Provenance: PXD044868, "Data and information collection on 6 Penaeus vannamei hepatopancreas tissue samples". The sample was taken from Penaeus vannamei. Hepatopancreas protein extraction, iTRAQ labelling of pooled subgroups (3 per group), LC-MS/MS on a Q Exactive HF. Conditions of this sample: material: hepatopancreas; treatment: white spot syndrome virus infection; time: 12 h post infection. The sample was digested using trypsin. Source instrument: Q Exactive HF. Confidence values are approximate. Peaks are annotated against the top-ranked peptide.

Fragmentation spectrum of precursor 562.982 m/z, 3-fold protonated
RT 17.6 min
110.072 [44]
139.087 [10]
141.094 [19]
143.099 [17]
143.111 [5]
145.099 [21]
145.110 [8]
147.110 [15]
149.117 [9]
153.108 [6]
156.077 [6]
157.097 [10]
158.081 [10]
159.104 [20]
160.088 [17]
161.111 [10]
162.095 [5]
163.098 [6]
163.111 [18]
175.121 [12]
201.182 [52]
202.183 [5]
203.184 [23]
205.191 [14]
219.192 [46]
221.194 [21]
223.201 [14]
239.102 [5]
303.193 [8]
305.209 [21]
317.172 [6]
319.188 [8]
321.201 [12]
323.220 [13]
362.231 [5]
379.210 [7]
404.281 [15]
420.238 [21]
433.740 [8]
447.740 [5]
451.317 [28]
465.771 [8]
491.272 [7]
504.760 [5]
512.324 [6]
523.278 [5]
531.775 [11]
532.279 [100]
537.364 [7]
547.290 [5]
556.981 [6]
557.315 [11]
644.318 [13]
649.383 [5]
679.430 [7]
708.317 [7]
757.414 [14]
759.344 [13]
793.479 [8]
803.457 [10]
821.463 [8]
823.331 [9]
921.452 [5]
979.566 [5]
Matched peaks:
451.317 y1
679.430 y3
793.479 y4
465.771 y5(2+)
523.278 y6(2+)
404.281 b1
757.414 b4
379.210 b4(2+)
447.740 b5(2+)
504.760 b6(2+)
556.981 p-H2O(3+)
557.315 p-NH3(3+)
110.072 immonium H
Call: (+304.21)-VTHDHNDLK(+304.21)
Est. probability: 99%
Other candidates: n/a
Modified residues: an iTRAQ 8-plex tag on the N-terminus and an iTRAQ 8-plex tag on K9 | Monoisotopic mass: 1685.9310 Da | Share of listed intensity explained: 19% | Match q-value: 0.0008 | Protein: Metal transporter CNNM2-like protein (C7M84_019903, A0A3R7P663) | Measured neutral mass: 1685.924 Da